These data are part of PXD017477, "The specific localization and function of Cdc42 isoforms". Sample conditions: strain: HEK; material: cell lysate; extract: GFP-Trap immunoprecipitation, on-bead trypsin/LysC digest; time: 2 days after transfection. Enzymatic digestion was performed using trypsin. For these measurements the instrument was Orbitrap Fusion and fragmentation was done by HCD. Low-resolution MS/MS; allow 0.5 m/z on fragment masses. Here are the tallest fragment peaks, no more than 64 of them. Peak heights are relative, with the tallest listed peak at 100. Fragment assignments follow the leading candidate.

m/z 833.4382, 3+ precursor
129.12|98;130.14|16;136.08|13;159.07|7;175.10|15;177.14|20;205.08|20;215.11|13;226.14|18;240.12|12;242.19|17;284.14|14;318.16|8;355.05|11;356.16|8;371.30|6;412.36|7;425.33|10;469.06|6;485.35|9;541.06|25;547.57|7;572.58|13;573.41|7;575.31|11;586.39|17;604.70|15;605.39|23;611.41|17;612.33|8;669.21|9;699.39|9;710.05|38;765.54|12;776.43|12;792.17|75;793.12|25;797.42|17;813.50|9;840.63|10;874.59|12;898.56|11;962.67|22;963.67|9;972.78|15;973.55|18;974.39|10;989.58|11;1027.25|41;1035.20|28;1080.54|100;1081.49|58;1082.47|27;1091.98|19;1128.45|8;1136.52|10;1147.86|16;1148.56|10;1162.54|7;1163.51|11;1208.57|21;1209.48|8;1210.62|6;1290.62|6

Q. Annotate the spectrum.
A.
- 175.10: y_1
- 425.33: y_3
- 611.41: y_4
- 797.42: y_5
- 1080.54: y_7
- 541.06: y_7^2
- 1208.57: y_8
- 669.21: y_9^2
- 840.63: y_12^2
- 962.67: y_14^2
- 1027.25: y_15^2
- 1147.86: y_17^2
- 765.54: y_17^3
- 205.08: b_2
- 318.16: b_3
- 575.31: b_5
- 1290.62: b_11
- 710.05: b_12^2
- 177.14: a_2
- 159.07: Imm-W
- 612.33: y_4 iso1
- 1081.49: y_7 iso1
- 1209.48: y_8 iso1

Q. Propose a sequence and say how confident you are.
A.
#1 GFLKEEDLTEKKPWWWHLR, secure, 99%

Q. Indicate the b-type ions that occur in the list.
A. b2, b3, b5, b11 and b12.